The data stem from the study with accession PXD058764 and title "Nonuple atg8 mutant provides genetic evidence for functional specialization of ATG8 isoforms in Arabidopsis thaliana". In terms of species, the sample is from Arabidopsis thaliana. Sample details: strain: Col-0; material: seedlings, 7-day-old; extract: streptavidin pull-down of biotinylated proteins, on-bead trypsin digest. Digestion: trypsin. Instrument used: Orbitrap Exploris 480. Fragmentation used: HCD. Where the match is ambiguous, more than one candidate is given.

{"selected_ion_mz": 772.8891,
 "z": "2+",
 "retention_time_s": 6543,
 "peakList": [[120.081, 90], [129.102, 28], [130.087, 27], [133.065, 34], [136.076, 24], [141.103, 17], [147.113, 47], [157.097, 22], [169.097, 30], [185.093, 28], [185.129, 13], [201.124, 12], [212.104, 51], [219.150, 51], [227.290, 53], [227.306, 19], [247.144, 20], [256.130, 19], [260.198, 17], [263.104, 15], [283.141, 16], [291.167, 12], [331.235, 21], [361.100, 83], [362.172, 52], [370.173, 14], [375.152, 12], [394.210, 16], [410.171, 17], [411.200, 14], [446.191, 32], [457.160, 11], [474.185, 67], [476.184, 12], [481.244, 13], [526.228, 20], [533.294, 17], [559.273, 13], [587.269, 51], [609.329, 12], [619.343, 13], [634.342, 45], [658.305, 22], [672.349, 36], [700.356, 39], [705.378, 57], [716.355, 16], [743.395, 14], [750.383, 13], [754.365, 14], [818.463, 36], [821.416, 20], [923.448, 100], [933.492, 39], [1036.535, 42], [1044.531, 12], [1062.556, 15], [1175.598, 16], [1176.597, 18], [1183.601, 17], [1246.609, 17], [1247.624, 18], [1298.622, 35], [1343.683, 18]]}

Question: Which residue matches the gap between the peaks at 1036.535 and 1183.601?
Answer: Observed difference: 147.066. Matching residue: phenylalanine (F). Residue mass: 147.068.

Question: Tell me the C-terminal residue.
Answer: K, that is, lysine.

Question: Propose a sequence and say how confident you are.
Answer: VFDFLGEQSDFLK - probable, 90%

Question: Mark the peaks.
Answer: 147.113 = y1, 260.198 = y2, 609.329 = y5, 923.448 = y8, 1036.535 = y9, 1183.601 = y10, 1298.622 = y11, 247.144 = b2, 362.172 = b3, 129.102 = y1-H2O, 130.087 = y1-NH3, 219.150 = a2, 410.171 = internal-FDF, 120.081 = imm. F

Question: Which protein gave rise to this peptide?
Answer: Protein BOBBER 1 (BOB1, Q9LV09), residues 37 to 49 (shared; other genes: 1).